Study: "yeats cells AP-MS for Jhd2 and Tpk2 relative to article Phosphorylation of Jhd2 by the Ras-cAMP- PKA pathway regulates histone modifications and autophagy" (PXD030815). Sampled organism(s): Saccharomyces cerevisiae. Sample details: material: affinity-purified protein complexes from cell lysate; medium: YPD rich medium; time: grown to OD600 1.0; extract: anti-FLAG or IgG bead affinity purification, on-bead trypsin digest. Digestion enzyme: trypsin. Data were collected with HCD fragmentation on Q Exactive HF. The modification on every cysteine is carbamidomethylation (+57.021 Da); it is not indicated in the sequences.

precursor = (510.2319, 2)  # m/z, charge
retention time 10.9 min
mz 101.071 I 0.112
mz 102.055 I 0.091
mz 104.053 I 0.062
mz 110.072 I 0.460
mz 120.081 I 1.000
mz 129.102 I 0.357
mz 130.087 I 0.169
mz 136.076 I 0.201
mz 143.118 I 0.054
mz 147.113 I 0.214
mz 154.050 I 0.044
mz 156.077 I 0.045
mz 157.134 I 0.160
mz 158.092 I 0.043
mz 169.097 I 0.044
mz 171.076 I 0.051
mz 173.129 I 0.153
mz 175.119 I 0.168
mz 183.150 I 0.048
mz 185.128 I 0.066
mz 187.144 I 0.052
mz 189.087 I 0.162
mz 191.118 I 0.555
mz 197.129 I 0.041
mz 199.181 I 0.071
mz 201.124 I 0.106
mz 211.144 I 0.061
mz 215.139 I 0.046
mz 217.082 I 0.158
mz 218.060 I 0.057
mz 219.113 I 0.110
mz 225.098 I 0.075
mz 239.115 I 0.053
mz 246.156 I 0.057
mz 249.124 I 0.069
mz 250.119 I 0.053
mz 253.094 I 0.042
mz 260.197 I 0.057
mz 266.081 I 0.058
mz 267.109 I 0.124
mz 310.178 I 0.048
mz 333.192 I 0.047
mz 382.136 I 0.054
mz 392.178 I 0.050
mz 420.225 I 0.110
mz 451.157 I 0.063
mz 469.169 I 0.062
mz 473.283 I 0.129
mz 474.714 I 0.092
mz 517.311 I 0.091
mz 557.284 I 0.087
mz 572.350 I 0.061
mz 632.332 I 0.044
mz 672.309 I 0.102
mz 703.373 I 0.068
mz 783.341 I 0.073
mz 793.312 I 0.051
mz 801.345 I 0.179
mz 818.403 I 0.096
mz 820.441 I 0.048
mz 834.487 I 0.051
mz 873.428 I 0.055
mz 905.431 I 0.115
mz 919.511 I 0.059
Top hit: AFEDHSWK
How sure: firm
PTMs: none
Elemental formula: C47H62N12O14
Calculated monoisotopic mass: 1018.4508 Da
Precursor mass error: -1.6 ppm
Protein match: Trehalose synthase complex regulatory subunit TSL1 (TSL1, P38427)
Taxon: Saccharomyces cerevisiae
Precursor neutral mass: 1018.449 Da
Residues the ladder does not order: none
Fragment assignments:
E immonium	102.055
H immonium	110.072
F immonium	120.081
y1-H2O	129.102
y1-NH3	130.087
y1	147.113
a2	191.118
b2	219.113
internal-HS	225.098
internal-DH	253.094
y2	333.192
internal-EDH	382.136
y6-H2O^2	392.178
y3	420.225
internal-EDHS	469.169
y7^2	474.714
y4	557.284
y5	672.309
y6-H2O	783.341
y6	801.345